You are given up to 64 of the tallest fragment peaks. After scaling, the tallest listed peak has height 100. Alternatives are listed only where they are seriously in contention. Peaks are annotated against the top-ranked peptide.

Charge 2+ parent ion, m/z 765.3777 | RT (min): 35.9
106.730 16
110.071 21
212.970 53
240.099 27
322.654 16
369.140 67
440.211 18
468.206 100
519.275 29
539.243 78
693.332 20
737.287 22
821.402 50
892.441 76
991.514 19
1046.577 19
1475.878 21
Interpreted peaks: y5 = 519.275, y7 +SS = 693.332, y9 +GA = 821.402, y10 +A = 892.441, y11 +V = 991.514, b2 +(-17.03)-QQ = 240.099, b3 +E = 369.140, b4 +V = 468.206, b5 +A = 539.243, a4 = 440.211
Top candidate: (-17.03)-QQEVAVAGASSPTSSK
Confidence: secure, 99%
Modified residues: cyclisation to pyroglutamate on the N-terminus | Theoretical neutral mass: 1528.7369 Da | Explained intensity: 74% | Cleavages seen: 8 of 15 | Protein match: Golgi resident protein GCP60 (ACBD3, F1MRE5) | Protein positions: 307-322 | Observed mass: 1528.741 Da

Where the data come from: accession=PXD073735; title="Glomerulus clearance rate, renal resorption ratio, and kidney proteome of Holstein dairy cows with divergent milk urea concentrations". The biological source of the sample is Bos taurus. Conditions of this sample: strain: German Holstein; material: kidney cortex and medulla; medium: total mixed ration, 15% crude protein. Proteins were digested with trypsin. Measured on Q Exactive HF.